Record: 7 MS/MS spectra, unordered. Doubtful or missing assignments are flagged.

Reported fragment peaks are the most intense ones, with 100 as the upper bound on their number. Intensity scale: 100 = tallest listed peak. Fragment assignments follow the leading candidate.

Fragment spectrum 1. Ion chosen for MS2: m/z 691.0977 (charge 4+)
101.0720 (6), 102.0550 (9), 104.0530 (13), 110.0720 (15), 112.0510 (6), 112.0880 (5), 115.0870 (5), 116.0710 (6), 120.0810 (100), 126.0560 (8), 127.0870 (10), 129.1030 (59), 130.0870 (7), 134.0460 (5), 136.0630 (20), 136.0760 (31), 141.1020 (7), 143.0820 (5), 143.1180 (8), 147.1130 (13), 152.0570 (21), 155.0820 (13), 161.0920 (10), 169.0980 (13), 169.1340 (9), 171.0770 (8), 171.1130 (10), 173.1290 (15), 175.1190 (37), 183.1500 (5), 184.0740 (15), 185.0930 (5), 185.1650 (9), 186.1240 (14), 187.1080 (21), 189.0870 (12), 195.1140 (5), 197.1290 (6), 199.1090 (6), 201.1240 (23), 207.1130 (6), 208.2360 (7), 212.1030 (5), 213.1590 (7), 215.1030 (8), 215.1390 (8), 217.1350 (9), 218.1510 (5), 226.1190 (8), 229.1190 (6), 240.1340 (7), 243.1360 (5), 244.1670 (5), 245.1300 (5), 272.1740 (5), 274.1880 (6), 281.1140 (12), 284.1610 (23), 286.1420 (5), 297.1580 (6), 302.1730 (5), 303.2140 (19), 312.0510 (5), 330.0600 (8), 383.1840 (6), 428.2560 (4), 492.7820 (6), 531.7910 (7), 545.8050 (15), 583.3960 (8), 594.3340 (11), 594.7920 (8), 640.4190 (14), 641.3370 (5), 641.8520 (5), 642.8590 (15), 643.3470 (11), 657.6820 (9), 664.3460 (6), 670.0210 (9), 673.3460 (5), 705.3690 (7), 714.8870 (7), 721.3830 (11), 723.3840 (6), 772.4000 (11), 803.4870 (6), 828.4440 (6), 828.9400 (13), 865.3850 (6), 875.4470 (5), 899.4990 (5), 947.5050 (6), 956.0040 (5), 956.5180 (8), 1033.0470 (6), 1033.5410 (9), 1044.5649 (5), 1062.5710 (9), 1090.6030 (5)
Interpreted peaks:
y(1): 175.1190
y(2): 274.1880
y(6): 723.3840
y(9): 1062.5710
y(9)^2: 531.7910
b(2): 189.0870
b(3): 302.1730
y(6)-H2O: 705.3690
y(8)-H2O: 947.5050
y(9)-H2O: 1044.5649
y(17)-H3PO4^2: 956.0040
y(19)-H3PO4^2: 1033.0470
b(2)-H2O: 171.0770
b(3)-H2O: 284.1610
a(2): 161.0920
immonium Q: 101.0720
immonium R-NH3: 112.0880
immonium F: 120.0810
y(19)-H3PO4^2 isotope: 1033.5410
Peptide candidates:
* TSLVTPGPPGRFPS(ph)PQPNKFSQSVR, probability 85%
Theoretical neutral mass: 2760.3749 Da
Error: -4.8 ppm
Intensity explained: 26%
Residues whose order the peaks leave open: T1-S2, V4-Q16, P17-K19, F20-S23

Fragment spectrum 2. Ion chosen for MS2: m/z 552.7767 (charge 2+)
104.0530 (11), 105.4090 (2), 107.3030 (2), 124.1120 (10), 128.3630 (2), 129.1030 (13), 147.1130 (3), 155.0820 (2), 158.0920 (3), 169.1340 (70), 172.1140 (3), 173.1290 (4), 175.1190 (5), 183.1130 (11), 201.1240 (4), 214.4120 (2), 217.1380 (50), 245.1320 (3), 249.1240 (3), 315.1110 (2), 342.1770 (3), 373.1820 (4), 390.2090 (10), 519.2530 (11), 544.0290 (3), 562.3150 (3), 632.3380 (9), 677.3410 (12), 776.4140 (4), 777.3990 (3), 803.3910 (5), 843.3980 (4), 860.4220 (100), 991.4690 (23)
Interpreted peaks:
y(1): 175.1190
y(3): 390.2090
y(4): 519.2530
y(5): 632.3380
y(8): 860.4220
y(9): 991.4690
b(2): 245.1320
b(8): 843.3980
y(1)-NH3: 158.0920
y(3)-NH3: 373.1820
a(2): 217.1380
int(GGNL): 342.1770
immonium M: 104.0530
Peptide candidates:
* IMGGNLEQSR, probability 99%
Theoretical neutral mass: 1103.5393 Da
Error: -0.4 ppm
Intensity explained: 59%
Residues whose order the peaks leave open: G3-N5

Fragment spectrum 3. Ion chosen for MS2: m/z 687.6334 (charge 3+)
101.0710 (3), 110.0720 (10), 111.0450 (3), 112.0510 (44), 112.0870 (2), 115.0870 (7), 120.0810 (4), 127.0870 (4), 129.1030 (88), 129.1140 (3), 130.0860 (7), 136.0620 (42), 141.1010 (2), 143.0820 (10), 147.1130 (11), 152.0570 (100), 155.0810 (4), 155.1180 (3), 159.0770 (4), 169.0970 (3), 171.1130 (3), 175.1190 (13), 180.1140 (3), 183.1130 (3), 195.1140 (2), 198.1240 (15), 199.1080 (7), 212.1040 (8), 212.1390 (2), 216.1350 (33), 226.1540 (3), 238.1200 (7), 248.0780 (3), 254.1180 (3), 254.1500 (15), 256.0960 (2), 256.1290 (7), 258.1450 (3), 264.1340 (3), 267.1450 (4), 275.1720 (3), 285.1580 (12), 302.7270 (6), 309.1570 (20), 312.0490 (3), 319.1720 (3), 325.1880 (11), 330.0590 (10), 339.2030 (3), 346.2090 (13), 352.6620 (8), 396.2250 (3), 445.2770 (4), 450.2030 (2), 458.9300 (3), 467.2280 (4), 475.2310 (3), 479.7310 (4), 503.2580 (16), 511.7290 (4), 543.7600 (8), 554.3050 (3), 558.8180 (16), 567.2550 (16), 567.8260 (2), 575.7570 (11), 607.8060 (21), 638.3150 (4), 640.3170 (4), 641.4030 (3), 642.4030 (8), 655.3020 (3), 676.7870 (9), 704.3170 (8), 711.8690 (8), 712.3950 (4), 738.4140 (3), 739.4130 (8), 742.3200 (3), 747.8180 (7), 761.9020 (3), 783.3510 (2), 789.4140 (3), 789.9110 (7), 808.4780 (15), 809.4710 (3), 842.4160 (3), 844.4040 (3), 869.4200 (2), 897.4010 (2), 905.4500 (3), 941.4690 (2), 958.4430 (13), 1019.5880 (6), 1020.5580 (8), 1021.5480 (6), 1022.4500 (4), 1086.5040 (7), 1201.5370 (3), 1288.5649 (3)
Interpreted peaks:
y(1): 175.1190
y(6): 704.3170
y(6)^2: 352.6620
y(10): 1022.4500
y(10)^2: 511.7290
y(12)^2: 575.7570
y(14)^2: 676.7870
y(17)^2: 783.3510
b(2): 216.1350
b(5): 567.2550
b(16)^2: 747.8180
y(5)-CH4SO: 503.2580
y(6)-CH4SO: 640.3170
y(8)-CH4SO: 844.4040
y(10)-CH4SO^2: 479.7310
y(12)-CH4SO: 1086.5040
y(12)-CH4SO^2: 543.7600
y(13)-CH4SO: 1201.5370
y(14)-CH4SO: 1288.5649
b(2)-H2O: 198.1240
b(2)-NH3: 199.1080
b(3)-H3PO4: 285.1580
b(3)-H3PO4^2: 143.0820
b(11)-H3PO4: 941.4690
immonium H: 110.0720
immonium R-NH3: 112.0870
immonium F: 120.0810
immonium R: 129.1140
Peptide candidates:
* SKS(ph)IAAASDGAGGGFHGTM(ox)SR, probability 85%
* S(ph)KSIAAASDGAGGGFHGTM(ox)SR, probability 10%
Same sequence; the site is what is uncertain.
Theoretical neutral mass: 2059.8783 Da
Error: +0.0 ppm
Intensity explained: 26%
Residues whose order the peaks leave open: S1-K2, S3-I4, S8-D9, G10-A11, G12-F15, G17-S20

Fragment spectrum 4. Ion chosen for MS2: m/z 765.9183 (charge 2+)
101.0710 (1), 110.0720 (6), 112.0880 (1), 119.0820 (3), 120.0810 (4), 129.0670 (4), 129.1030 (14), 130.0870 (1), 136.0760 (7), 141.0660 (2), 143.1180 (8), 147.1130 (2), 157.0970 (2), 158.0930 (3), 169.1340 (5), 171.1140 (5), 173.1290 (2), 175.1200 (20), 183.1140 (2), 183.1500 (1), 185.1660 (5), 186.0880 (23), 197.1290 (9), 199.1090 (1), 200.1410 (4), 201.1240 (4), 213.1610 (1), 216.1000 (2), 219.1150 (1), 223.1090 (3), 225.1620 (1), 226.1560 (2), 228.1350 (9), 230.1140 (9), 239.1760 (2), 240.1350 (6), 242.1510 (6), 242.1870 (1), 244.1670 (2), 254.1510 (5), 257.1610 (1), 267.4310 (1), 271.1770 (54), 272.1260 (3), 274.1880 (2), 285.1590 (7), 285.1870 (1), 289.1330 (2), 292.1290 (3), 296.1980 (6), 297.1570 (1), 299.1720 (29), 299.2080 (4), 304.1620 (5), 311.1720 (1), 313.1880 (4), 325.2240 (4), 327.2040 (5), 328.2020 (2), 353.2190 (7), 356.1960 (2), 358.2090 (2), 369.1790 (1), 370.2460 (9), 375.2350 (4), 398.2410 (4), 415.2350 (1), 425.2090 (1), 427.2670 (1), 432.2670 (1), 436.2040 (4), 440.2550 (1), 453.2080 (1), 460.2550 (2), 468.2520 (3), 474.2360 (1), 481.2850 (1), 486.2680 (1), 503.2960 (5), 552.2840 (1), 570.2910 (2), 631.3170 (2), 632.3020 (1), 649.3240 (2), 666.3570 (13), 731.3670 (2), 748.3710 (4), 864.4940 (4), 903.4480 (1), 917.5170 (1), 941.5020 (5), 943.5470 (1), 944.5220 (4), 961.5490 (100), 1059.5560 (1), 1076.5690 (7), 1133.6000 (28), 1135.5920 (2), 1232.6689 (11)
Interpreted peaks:
y(1): 175.1200
y(2): 274.1880
y(3): 375.2350
y(4): 503.2960
y(5): 666.3570
y(7): 864.4940
y(8): 961.5490
y(9): 1076.5690
y(10): 1133.6000
y(11): 1232.6689
b(2): 129.0670
b(3): 186.0880
b(4): 299.1720
b(5): 398.2410
b(7): 570.2910
y(2)-NH3: 257.1610
y(3)-NH3: 358.2090
y(4)-NH3: 486.2680
y(8)-H2O: 943.5470
y(8)-NH3: 944.5220
y(9)-NH3: 1059.5560
b(7)-H2O: 552.2840
a(2): 101.0710
a(3): 158.0930
a(4): 271.1770
a(5): 370.2460
int(VG-CO): 129.1030
int(GL-CO): 143.1180
int(VG): 157.0970
int(PV-CO): 169.1340
int(GL): 171.1140
int(TV-CO): 173.1290
int(TV-H2O): 183.1140
int(LV-CO): 185.1660
int(PV): 197.1290
int(TV): 201.1240
int(LV): 213.1610
int(GGL): 228.1350
int(QT): 230.1140
int(VGD): 272.1260
int(YQ): 292.1290
int(PVV): 296.1980
int(GGLV): 327.2040
int(VGDP): 369.1790
immonium R-NH3: 112.0880
immonium Y: 136.0760
Peptide candidates:
* AGGLVGDPVVYQTVR, probability 99%
Theoretical neutral mass: 1529.8202 Da
Error: +1.2 ppm
Intensity explained: 77%
Residues whose order the peaks leave open: A1-G2

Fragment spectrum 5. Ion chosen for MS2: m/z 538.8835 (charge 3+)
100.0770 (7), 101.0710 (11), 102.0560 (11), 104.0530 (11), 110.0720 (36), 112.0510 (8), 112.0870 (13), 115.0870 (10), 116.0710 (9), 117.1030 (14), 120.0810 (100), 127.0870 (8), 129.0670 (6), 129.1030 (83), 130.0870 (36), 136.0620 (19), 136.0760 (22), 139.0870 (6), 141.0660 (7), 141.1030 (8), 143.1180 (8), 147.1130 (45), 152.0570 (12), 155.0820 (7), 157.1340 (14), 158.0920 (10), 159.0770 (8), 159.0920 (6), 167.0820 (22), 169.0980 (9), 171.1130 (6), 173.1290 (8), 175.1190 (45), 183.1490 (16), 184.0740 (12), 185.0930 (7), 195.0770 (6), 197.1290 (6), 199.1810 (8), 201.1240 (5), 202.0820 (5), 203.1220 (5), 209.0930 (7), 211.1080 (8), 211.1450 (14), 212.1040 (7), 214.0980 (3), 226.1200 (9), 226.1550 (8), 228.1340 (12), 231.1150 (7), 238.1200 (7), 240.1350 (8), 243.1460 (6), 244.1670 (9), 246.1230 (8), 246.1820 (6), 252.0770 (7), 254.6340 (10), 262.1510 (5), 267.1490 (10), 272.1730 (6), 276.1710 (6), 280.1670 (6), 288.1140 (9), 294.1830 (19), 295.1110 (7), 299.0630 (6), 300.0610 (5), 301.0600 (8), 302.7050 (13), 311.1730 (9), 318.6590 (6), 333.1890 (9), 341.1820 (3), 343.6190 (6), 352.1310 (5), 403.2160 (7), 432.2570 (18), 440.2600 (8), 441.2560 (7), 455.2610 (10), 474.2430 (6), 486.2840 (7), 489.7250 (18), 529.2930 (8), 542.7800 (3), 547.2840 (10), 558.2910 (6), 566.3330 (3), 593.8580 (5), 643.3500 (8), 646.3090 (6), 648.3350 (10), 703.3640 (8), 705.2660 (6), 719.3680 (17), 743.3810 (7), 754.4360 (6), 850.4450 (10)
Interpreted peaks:
y(1): 147.1130
y(2): 294.1830
y(3): 441.2560
y(6): 743.3810
b(2): 243.1460
y(1)-H2O: 129.1030
y(1)-NH3: 130.0870
y(2)-H2O: 276.1710
b(2)-NH3: 226.1200
b(6)-H3PO4^2: 352.1310
immonium H: 110.0720
immonium F: 120.0810
Peptide candidates:
* KNS(ph)SHS(ph)ATNSFFK, probability 30%
* KNSS(ph)HS(ph)ATNSFFK, probability 25%
* KNS(ph)S(ph)HSATNSFFK, probability 20%
* KNSSHS(ph)ATNS(ph)FFK, probability 5%
Same sequence; the site is what is uncertain.

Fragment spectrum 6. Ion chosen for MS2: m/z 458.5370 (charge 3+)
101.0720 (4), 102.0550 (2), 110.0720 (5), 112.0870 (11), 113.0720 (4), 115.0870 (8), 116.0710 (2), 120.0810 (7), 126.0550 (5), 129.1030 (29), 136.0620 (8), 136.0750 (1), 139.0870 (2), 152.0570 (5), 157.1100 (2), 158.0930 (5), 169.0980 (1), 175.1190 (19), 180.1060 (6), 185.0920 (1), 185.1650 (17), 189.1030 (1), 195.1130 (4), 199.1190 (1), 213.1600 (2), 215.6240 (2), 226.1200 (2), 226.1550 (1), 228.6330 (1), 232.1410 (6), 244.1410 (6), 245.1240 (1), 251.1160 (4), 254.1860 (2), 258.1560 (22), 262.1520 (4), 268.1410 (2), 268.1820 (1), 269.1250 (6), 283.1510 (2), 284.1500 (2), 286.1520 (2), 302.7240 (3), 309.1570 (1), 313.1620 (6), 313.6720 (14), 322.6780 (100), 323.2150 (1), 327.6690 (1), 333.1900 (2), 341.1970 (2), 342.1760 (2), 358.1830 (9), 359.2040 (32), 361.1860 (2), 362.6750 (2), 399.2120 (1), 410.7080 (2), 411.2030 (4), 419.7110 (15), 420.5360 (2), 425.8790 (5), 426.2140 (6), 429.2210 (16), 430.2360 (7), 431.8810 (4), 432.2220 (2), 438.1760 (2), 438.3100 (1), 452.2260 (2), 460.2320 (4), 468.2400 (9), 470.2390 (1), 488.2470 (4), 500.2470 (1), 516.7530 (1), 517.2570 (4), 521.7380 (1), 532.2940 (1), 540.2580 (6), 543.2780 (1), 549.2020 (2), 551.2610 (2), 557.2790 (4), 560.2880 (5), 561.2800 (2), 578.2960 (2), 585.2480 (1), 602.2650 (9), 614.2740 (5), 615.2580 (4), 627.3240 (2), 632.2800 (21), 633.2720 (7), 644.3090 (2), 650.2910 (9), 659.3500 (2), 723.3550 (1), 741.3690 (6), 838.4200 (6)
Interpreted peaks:
y(1): 175.1190
y(2): 262.1520
y(3): 359.2040
y(3)^2: 180.1060
y(4)^2: 258.1560
y(5)^2: 322.6780
b(2): 244.1410
y(1)-H2O: 157.1100
y(1)-NH3: 158.0930
y(2)-NH3: 245.1240
y(3)-H2O: 341.1970
y(3)-NH3: 342.1760
y(5)-NH3: 627.3240
y(5)-H2O^2: 313.6720
y(6)-H2O: 741.3690
y(9)-H3PO4^2: 516.7530
b(3)-H3PO4: 313.1620
b(4)-H3PO4: 460.2320
b(5)-H3PO4: 517.2570
b(6)-H3PO4: 632.2800
b(10)-H3PO4^2: 551.2610
p-H3PO4^3: 425.8790
int(PS): 185.0920
int(ER-H2O): 268.1410
int(ER): 286.1520
int(ERPS): 470.2390
immonium E: 102.0550
immonium R-NH3: 112.0870
immonium F: 120.0810
p-H3PO4^3 isotope: 426.2140
Peptide candidates:
* RSS(ph)FGDERPSR, probability 95%
Theoretical neutral mass: 1372.5885 Da
Error: +0.5 ppm
Intensity explained: 50%
Residues whose order the peaks leave open: R1-S2, S3-D6

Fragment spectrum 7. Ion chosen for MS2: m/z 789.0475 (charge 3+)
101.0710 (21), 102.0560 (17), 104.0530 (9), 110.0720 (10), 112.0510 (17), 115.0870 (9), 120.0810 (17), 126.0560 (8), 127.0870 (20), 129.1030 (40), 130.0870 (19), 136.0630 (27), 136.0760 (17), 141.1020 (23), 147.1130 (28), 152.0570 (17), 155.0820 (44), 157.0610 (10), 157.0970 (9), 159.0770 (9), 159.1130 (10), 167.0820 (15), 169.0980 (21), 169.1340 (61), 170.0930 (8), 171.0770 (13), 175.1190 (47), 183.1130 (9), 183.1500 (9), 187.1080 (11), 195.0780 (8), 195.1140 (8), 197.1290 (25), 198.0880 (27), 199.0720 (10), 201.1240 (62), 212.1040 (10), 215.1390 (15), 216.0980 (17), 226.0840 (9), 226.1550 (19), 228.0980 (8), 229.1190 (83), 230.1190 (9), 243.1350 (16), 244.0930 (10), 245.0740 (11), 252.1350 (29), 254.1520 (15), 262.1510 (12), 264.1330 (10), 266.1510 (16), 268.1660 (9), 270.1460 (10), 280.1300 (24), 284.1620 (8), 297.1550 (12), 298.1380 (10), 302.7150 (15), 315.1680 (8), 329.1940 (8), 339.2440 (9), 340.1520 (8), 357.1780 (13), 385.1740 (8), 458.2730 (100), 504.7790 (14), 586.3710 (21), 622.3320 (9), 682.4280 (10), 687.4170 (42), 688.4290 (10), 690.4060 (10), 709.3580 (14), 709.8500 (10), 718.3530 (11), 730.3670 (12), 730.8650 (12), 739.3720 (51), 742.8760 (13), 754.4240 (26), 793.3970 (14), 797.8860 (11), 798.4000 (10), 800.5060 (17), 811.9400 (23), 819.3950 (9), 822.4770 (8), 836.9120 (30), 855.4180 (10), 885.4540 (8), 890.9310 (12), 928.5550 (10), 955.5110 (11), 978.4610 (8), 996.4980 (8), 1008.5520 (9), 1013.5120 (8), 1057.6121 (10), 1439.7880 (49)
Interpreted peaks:
y(1): 175.1190
y(2): 262.1510
y(4): 458.2730
y(5): 586.3710
y(6): 687.4170
y(7): 800.5060
y(8): 928.5550
y(9): 1057.6121
y(11)^2: 622.3320
b(2): 229.1190
y(14)-H3PO4^2: 742.8760
y(15)-H3PO4^2: 793.3970
y(16)-H3PO4^2: 836.9120
a(2): 201.1240
int(GPV): 254.1520
int(PVS-H2O): 266.1510
int(LGP): 268.1660
int(PVS): 284.1620
immonium Q: 101.0710
immonium E: 102.0560
Peptide candidates:
* VELGPVSTGS(ph)DADEQITKPVSR, probability 95%
Theoretical neutral mass: 2364.1210 Da
Error: -0.1 ppm
Intensity explained: 31%
Residues whose order the peaks leave open: V1-E2, L3-D11, A12-D13, P19-V20

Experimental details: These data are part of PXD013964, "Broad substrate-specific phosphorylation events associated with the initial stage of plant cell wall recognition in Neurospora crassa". The sample was sourced from Neurospora crassa. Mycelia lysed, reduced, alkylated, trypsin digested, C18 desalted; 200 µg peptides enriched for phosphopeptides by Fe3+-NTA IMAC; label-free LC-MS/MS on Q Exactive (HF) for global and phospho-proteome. The proteins had been digested by trypsin.